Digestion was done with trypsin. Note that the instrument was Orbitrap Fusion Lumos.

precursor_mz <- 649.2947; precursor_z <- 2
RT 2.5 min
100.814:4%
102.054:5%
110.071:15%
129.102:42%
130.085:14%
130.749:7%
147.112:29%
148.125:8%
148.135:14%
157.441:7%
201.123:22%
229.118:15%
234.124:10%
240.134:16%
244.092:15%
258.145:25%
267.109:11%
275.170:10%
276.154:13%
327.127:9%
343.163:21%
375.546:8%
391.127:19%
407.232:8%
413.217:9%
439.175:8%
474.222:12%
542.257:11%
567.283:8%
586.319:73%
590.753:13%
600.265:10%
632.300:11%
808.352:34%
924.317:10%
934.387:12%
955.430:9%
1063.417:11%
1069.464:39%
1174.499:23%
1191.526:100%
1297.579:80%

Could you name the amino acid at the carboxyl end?
K, that is, lysine.

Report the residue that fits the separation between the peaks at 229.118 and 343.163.
The step is 114.045; asparagine (N) has residue mass 114.043 and matches it.

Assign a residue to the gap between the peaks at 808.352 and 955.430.
The residue matching the gap of 147.078 is phenylalanine (F), residue mass 147.068.

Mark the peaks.
m/z 147.112: y1+
m/z 276.154: y2+
m/z 413.217: y3+
m/z 542.257: y4+
m/z 808.352: y6+
m/z 955.430: y7+
m/z 1069.464: y8+
m/z 229.118: b2+
m/z 343.163: b3+
m/z 129.102: y1-H2O+
m/z 130.085: y1-NH3+
m/z 258.145: y2-H2O+
m/z 590.753: y9-H2O++
m/z 201.123: a2+
m/z 1297.579: p+
m/z 102.054: immonium E
m/z 110.071: immonium H

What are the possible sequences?
* VENFHEEHEK, probability 99%

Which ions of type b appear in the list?
b2 and b3.

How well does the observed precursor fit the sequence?
The calculated m/z is 649.2940, so the error is +1.1 ppm.

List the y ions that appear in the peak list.
y1, y2, y3, y4, y6, y7 and y8.